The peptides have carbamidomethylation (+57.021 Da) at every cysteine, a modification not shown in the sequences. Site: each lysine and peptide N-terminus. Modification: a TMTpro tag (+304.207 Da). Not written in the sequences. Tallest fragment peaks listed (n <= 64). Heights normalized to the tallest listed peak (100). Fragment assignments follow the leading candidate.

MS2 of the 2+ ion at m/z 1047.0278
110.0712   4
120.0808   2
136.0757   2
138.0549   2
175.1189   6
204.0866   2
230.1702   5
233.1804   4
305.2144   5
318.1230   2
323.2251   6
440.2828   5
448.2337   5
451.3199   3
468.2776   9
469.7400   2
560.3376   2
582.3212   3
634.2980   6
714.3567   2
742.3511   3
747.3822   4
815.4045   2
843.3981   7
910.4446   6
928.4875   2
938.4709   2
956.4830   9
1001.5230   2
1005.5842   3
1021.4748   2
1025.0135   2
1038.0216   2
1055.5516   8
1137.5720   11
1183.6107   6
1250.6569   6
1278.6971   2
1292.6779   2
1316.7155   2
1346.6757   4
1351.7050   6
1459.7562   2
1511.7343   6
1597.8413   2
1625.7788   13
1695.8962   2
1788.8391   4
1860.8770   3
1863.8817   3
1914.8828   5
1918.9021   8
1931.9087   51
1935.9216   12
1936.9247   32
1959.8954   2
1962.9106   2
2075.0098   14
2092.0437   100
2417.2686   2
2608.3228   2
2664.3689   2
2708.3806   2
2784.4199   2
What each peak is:
1625.78 y13
1137.57 y9
956.48 b5
468.28 b1
1055.55 b6
843.40 b4
1351.71 y11
1183.61 b7
1250.66 y10
1511.73 y12
910.44 y7
175.12 y1
634.30 y5
440.28 a1
305.21 intact tag
448.23 y3
1346.68 b8
747.38 y6
582.32 b2
742.35 b3
714.36 a3
136.08 immonium Y
1038.02 prec-18(2+)
1459.76 b9
318.12 y2-17
928.49 a5
1021.47 y8-17
938.47 b5-18
815.40 a4
Potential peptides:
  YNCTIVQYIGELCR [almost certain, 99%]
PTMs: only the fixed ones
Molecular formula: C85[13C]7H146N22[15N]2O27S2
Backbone bonds with an ion: 11 of 13
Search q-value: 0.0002
Organism: Rattus norvegicus
Measured neutral mass: 2092.041 Da
Order taken from the database: G10-E11, L12-C13

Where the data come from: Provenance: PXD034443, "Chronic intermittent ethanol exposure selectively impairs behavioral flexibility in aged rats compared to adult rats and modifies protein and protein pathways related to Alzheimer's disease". Source species: Rattus norvegicus. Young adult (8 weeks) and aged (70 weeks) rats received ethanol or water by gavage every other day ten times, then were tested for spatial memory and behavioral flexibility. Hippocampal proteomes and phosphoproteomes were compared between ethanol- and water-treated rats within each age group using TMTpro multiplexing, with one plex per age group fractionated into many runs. Sample details: material: hippocampus; time: young adult (8 weeks old at start); tmt mix: ethanol gavage and water gavage rats; fraction: 9. Protease for the digest: trypsin. Tandem mass spectra were obtained on Q Exactive HF.